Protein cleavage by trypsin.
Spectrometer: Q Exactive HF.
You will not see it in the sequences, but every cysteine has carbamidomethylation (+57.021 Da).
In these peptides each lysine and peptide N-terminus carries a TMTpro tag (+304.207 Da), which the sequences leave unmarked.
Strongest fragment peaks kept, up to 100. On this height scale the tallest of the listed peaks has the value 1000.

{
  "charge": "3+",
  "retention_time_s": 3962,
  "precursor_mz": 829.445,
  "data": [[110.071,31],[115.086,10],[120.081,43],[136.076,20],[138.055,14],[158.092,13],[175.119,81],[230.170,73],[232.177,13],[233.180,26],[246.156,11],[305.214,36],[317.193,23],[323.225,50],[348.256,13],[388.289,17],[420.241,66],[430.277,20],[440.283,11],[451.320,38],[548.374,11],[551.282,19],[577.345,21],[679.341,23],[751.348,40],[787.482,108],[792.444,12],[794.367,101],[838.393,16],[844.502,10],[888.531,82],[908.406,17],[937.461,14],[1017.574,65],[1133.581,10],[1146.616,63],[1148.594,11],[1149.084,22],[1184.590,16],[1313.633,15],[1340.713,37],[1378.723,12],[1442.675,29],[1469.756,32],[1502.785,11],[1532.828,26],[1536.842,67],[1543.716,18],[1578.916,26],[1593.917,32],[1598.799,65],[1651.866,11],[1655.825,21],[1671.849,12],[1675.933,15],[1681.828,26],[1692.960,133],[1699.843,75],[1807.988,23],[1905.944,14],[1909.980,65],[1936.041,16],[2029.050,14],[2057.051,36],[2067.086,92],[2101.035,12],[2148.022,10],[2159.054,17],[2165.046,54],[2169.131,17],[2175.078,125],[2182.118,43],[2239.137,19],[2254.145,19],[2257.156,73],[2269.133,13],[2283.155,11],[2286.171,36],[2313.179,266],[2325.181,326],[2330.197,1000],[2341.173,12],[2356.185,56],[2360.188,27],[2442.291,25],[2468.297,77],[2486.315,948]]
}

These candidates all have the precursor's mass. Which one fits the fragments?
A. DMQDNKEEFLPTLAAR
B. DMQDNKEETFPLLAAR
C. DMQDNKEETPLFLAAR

Candidate C. Matched b and y ion counts: 21 for A, 23 for B and 25 for C.

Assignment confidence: very strong, 99%
Peak assignments:
m/z 120.08: immonium F
m/z 158.09: y1-NH3
m/z 175.12: y1
m/z 246.16: y2
m/z 305.21: cleaved tag
m/z 317.19: y3
m/z 420.24: b1
m/z 430.28: y4
m/z 551.28: b2
m/z 577.35: y5
m/z 679.34: b3
m/z 787.48: y7
m/z 792.44: internal KEET
m/z 794.37: b4
m/z 888.53: y8
m/z 908.41: b5
m/z 1017.57: y9
m/z 1146.62: y10
m/z 1340.71: b6
m/z 1469.76: b7
m/z 1578.92: y11
m/z 1598.80: b8
m/z 1671.85: a9
m/z 1675.93: y12-NH3
m/z 1681.83: b9-H2O
m/z 1692.96: y12
m/z 1699.84: b9
m/z 1807.99: y13
m/z 1909.98: b11
m/z 1936.04: y14
m/z 2029.05: a12
m/z 2057.05: b12
m/z 2067.09: y15
m/z 2486.32: parent